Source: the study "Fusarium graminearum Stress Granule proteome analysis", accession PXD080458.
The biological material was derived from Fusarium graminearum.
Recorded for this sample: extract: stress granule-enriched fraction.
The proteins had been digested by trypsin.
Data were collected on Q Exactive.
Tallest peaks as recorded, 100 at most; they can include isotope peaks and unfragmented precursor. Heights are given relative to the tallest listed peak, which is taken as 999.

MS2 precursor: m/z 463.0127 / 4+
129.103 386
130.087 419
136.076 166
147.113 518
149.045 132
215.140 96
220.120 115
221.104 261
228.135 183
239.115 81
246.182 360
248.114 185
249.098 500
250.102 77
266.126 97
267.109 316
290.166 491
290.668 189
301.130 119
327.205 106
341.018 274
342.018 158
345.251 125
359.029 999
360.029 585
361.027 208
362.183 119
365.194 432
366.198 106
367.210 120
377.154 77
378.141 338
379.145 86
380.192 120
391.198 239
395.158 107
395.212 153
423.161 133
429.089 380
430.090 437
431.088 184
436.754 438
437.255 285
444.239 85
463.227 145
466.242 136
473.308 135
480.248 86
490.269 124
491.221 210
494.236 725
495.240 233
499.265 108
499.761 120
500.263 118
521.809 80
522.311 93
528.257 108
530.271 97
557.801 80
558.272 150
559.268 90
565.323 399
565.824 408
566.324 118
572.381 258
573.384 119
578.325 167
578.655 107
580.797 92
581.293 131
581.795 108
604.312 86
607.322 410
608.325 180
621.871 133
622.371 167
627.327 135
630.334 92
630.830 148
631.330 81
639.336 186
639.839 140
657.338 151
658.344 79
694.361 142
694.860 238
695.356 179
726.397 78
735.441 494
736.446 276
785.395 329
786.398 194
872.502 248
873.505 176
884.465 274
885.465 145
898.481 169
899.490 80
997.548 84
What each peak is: y1-H2O at 129.103, y1-NH3 at 130.087, imm. Y at 136.076, y1 at 147.113, b2 at 228.135, y2 at 246.182, internal VQV at 327.205, y3 at 345.251, internal HEI-H2O at 362.183, b3 at 365.194, b3+i at 366.198, internal HEI at 380.192, internal YVQ at 391.198, y7(2+) at 436.754, y7(2+)+i at 437.255, a4 at 466.242, y4 at 473.308, internal YVQV at 490.269, b4 at 494.236, b4+i at 495.240, y9(2+) at 521.809, y9(2+)+i at 522.311, internal HYVQ at 528.257, b10(2+) at 557.801, y10(2+) at 565.323, y10(2+)+i at 565.824, y10(2+)+2i at 566.324, y5 at 572.381, y5+i at 573.384, b5 at 607.322, b5+i at 608.325, y11(2+) at 621.871, y11(2+)+i at 622.371, b11-H2O(2+) at 630.334, b11-NH3(2+) at 630.830, b11-NH3(2+)+i at 631.330, b11(2+) at 639.336, b11(2+)+i at 639.839, y6 at 735.441, y6+i at 736.446, y7 at 872.502, y7+i at 873.505
Shortlist:
1. VQHEILSGLHYVQVVK 0.99
Theoretical neutral mass: 1848.0258 Da
Intensity explained: 47%
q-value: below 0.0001
Protein: Rho GDP-dissociation inhibitor (FUG_LOCUS337095, A0A2H3HAJ3)
Measured neutral mass: 1848.022 Da